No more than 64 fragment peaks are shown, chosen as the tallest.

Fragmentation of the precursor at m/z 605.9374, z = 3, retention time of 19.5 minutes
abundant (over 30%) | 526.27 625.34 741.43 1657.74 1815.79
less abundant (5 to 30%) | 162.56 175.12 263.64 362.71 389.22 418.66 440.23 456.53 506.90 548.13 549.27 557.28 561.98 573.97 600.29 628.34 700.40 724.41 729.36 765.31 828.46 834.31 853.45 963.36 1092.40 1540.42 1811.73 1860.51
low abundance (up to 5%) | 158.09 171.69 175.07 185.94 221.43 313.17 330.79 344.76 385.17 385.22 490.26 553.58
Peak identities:
175.12: y1
389.22: y3
526.27: y4
263.64: y4(2+)
625.34: y5
313.17: y5(2+)
724.41: y6
362.71: y6(2+)
853.45: y7
549.27: y9(2+)
1657.74: y14
834.31: b8
963.36: b9
1092.40: b10
158.09: y1-NH3
385.17: b4-NH3
Likeliest peptide: SAKDSDDDEEVVHVDR
ID confidence: 99%
Modified residues: none | Formula: C72H114N22O33 | Monoisotopic mass: 1814.7919 Da | Precursor mass error: -0.8 ppm | Matched intensity: 48% | Bonds covered: 9 of 15 | Protein match: Syntaxin-1B (LOC113119657, A0A6P6RH79) | Location: 10-25 | Precursor neutral mass: 1814.790 Da | Order taken from the database: S1-A2, K3-D7, V14-D15

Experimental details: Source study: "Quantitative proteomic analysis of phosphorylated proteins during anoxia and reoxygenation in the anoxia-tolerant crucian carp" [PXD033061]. The sample was sourced from Carassius carassius. Proteolysis: trypsin. The spectra were recorded on Q Exactive.